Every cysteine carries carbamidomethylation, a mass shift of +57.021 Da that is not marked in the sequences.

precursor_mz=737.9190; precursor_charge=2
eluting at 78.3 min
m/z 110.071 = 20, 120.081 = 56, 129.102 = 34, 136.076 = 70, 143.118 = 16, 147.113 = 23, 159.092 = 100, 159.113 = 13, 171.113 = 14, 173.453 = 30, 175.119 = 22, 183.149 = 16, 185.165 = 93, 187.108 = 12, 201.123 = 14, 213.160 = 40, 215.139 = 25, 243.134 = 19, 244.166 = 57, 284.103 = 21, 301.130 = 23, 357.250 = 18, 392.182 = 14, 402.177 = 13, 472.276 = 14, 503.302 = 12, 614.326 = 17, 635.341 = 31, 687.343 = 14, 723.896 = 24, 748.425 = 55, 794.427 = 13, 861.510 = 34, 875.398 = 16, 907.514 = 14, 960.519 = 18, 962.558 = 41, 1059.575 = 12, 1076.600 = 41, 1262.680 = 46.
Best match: IVWNTILYDLPK, probability 99%
Explained intensity: 69%
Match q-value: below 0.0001
Protein match: DUF86 domain-containing protein (SMUL_0626, A0AA86AJN2)
Species: Sulfurospirillum multivorans
Measured neutral mass: 1473.823 Da
Stretches of unproven order: I1-V2
Peak annotations: 147.11 [y1], 244.17 [y2], 357.25 [y3], 472.28 [y4], 635.34 [y5], 748.43 [y6], 861.51 [y7], 962.56 [y8], 1076.60 [y9], 1262.68 [y10], 213.16 [b2], 614.33 [b5], 129.10 [y1-H2O], 1059.58 [y9-NH3], 185.17 [a2], 215.14 [internal-TI], 301.13 [internal-WN], 392.18 [internal-LYD], 402.18 [internal-WNT], 136.08 [immonium Y], 159.09 [immonium W]

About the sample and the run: The study's record names Sulfurospirillum multivorans and Sulfurospirillum cavolei NBRC 109482. Digestion was done with trypsin. Setup: Orbitrap Fusion, HCD.